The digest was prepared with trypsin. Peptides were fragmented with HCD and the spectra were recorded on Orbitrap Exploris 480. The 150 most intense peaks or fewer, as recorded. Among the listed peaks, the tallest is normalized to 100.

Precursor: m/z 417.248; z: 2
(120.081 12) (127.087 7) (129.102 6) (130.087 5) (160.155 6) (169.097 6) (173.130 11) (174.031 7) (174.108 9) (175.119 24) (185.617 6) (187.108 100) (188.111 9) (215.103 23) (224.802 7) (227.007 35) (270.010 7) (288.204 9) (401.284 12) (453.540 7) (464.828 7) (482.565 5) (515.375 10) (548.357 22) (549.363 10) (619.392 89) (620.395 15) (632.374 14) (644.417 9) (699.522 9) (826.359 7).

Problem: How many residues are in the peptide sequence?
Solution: It contains 7 residues.

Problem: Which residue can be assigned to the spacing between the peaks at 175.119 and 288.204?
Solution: The difference is 113.085, which corresponds to leucine or isoleucine (L/I), residue mass 113.084.

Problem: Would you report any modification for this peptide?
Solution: The answer is no.

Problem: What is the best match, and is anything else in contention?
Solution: DVAFLLR - 0.99

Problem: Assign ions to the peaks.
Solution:
120.081	imm(F)
175.119	y1
187.108	a2
188.111	a2+i
215.103	b2
288.204	y2
401.284	y3
548.357	y4
549.363	y4+i
619.392	y5
620.395	y5+i

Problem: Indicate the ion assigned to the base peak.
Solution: m/z 187.108 represents a2, namely the first 2 residues (DV), charge 1+, minus CO.